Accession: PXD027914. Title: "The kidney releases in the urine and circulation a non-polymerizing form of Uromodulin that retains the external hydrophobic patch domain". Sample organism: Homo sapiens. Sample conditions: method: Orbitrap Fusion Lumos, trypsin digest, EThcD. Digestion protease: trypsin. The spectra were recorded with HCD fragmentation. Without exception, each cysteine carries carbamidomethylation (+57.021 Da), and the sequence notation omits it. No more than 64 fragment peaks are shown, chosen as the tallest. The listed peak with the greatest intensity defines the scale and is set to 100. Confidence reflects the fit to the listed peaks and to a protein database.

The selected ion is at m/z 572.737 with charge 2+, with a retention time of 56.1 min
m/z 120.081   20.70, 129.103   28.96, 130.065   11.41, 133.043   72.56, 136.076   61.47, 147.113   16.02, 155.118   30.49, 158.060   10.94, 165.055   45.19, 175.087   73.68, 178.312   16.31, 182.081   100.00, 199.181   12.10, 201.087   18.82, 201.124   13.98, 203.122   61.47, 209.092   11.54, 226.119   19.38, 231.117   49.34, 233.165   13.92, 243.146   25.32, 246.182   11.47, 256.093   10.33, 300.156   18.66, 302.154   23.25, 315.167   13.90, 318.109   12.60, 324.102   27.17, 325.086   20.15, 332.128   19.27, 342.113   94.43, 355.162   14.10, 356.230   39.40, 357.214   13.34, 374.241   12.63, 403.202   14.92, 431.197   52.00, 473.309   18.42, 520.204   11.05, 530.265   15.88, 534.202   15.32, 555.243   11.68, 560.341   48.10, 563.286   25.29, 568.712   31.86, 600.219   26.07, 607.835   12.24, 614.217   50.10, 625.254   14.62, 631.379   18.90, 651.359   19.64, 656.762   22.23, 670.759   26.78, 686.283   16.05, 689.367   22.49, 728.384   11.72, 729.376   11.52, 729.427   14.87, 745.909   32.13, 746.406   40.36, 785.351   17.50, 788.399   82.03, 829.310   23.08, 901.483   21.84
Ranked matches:
- VMAEVDGTCY [99%]
Theoretical neutral mass: 1143.4576 Da | Bonds covered: 6 of 9 | Observed mass: 1143.459 Da
Annotated peaks: 133.043 -> immonium C(cam), 136.076 -> immonium Y, 182.081 -> y(1), 203.122 -> a(2), 231.117 -> b(2), 300.156 -> internal-AEV, 302.154 -> b(3), 324.102 -> y(2)-H2O, 332.128 -> internal-MAE, 342.113 -> y(2), 403.202 -> a(4), 431.197 -> b(4), 530.265 -> b(5), 785.351 -> b(8)-H2O